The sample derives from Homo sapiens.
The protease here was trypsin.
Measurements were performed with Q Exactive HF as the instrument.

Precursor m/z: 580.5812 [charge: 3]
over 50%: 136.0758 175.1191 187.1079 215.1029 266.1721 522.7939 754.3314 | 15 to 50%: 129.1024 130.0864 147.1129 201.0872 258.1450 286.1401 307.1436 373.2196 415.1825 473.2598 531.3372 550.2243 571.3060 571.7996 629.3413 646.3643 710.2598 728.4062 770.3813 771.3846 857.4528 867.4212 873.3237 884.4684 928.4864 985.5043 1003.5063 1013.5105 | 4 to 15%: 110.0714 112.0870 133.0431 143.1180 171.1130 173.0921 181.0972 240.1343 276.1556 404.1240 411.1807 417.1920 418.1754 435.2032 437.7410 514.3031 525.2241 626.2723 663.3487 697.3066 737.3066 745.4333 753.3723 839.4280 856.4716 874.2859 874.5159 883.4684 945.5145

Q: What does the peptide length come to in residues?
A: It contains 14 residues.

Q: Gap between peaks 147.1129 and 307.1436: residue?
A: For a gap of 160.0307, the match is cysteine (C) with carbamidomethylation, with residue mass 160.0306.

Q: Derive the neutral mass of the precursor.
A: 1738.722 Da, found by subtracting 1.00728 from the m/z and multiplying the difference by 3.

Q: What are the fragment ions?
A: imm H = 110.07, y1-H2O = 129.10, y1-NH3 = 130.09, a1 = 133.04, imm Y = 136.08, y1 = 147.11, y2 = 307.14, internal C[Carbamidomethyl]DQ = 404.12, b3 = 411.18, y3-H2O = 417.19, y3-NH3 = 418.18, y3 = 435.20, b4 = 525.22, y4 = 550.22, b5 = 626.27, b6 = 697.31, y5 = 710.26, b7-NH3 = 737.31, b7 = 754.33, b8 = 867.42, y6 = 873.32

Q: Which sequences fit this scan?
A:
- C[Carbamidomethyl]IHNTAGIYC[Carbamidomethyl]DQC[Carbamidomethyl]K | 99%

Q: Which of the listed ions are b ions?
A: b3, b4, b5, b6, b7 and b8.